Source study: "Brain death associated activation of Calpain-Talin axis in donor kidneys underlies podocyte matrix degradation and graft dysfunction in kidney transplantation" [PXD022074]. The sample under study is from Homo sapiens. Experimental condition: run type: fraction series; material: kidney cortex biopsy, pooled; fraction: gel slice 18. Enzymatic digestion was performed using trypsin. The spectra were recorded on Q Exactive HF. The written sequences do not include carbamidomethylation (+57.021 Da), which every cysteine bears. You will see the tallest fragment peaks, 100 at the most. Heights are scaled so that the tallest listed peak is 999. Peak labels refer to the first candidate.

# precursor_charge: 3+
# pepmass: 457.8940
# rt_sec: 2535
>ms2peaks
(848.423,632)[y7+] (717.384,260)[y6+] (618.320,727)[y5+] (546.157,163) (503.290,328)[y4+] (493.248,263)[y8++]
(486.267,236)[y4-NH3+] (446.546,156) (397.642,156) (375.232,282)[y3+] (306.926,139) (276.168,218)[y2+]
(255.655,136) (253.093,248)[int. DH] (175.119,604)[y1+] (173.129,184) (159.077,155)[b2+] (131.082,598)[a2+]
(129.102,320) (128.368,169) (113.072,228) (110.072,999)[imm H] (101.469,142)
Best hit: GTLDHMVDQVTR
Posterior probability: 0.99
Not ruled out: none
Formula: C56H94N18O20S
Calculated monoisotopic mass: 1370.6612 Da
Precursor error: -0.8 ppm
Cleavages seen: 9 of 11
Protein match: Kynurenine formamidase (AFMID, Q63HM1)
Measured neutral mass: 1370.660 Da